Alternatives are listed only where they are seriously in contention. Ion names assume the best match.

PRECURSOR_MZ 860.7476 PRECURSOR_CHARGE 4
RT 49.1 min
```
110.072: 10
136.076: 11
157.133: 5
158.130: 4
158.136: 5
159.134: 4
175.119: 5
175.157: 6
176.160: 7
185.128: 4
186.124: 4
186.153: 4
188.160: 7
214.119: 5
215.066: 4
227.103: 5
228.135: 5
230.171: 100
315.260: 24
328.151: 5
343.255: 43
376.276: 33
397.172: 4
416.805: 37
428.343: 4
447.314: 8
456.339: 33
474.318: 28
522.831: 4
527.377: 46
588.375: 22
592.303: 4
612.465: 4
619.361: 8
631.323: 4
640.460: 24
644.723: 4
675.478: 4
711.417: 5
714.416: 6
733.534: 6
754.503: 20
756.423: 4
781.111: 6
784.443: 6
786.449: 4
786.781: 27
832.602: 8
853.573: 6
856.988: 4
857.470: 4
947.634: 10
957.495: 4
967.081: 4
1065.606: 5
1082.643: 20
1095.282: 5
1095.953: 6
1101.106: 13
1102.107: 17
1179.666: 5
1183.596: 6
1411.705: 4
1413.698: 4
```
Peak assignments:
376.276,y1 +K(tmt)
733.534,y2 +K(tmt)
832.602,y3 +V
416.805,y3^2+
947.634,y4 +D
474.318,y4^2+
588.375,y6^2+ +ID
714.416,y8^2+ +HD
644.723,y10^3+ +K(tmt)F
711.417,y12^3+ +AE
1179.666,y14^2+ +PE
786.781,y14^3+
343.255,b1 +(tmt)-I
456.339,b2 +I
527.377,b3 +A
640.460,b4 +I
754.503,b5 +N
853.573,b6 +V
1082.643,b8 +ND
522.831,y5-H2O^2+
1065.606,b8-NH3
315.260,a1
428.343,a2
612.465,a4
157.133,internal IA-CO
185.128,internal IA
186.124,internal NV-CO
214.119,internal NV
227.103,internal PE
228.135,internal IN
784.443,internal PEAEK(tmt)
110.072,imm. H
230.171,intact tag
Top candidate: (tmt)-IIAINVNDPEAEK(tmt)FHDIDDVK(tmt)K(tmt) - 99%
PTMs: a TMT 6/10/11-plex tag on the N-terminus, a TMT 6/10/11-plex tag on K13, a TMT 6/10/11-plex tag on K21 and a TMT 6/10/11-plex tag on K22 | Precursor mass error: +2.3 ppm | Share of listed intensity explained: 76% | Backbone bonds with an ion: 15 of 21 | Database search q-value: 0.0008 | Source protein: Inorganic pyrophosphatase 2, mitochondrial (Ppa2, Q91VM9)

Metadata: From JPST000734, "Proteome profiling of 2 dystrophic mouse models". The sample derives from Mus musculus. Experimental condition: strain: C57BL/6 background; material: tibialis anterior muscle; health: mixed: healthy and Duchenne muscular dystrophy models; time: 16 weeks of age; multiplexed genotypes: wild type, mdx, mdx52 (3 mice each); fraction: IEF fraction 56. The protein sample was treated with trypsin for digestion. These are HCD spectra acquired on Q Exactive.